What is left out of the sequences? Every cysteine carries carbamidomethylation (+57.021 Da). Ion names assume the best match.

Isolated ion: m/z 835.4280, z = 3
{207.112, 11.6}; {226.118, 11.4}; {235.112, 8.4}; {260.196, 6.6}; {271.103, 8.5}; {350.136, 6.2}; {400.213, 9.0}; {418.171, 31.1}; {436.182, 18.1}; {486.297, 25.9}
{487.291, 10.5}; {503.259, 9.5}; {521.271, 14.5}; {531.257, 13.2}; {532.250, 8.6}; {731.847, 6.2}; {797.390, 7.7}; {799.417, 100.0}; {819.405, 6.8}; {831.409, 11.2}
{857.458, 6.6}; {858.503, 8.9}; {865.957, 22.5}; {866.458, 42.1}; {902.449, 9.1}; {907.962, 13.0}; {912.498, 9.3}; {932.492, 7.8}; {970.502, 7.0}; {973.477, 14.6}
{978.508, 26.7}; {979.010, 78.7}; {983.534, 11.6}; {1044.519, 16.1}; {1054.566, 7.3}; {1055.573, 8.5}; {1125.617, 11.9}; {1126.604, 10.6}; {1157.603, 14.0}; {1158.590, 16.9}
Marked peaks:
260.196  y2 +LK
486.297  y4 +PE
799.417  y7 +PSE
400.213  y7 2+
912.498  y8 +I
983.534  y9 +A
1054.566  y10 +A
1125.617  y11 +A
865.957  y17 2+
978.508  y19 2+ +PQ
436.182  b4
857.458  y17-NH3 2+
1126.604  y22-H2O 2+
418.171  b4-H2O
531.257  b5-H2O
207.112  a2
226.118  int PQ
866.458  y17 2+ iso1
1055.573  y10 iso1
Likeliest peptide: FSNSIPQPHTGNVAAAIPSEPELK
Estimated confidence: probable, 90%
Formula: C111H174N30O36
Monoisotopic mass: 2503.2707 Da
Precursor mass error: -3.4 ppm
Species: Cricetulus griseus

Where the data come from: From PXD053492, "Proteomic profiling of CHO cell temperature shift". Sample organism: Cricetulus griseus. Sample details: strain: CHO-K1 (monoclonal antibody producing); material: cells; medium: SFM-II; treatment: 37 °C (no shift). The digestion used trypsin. Run on Orbitrap Eclipse, fragmented with HCD.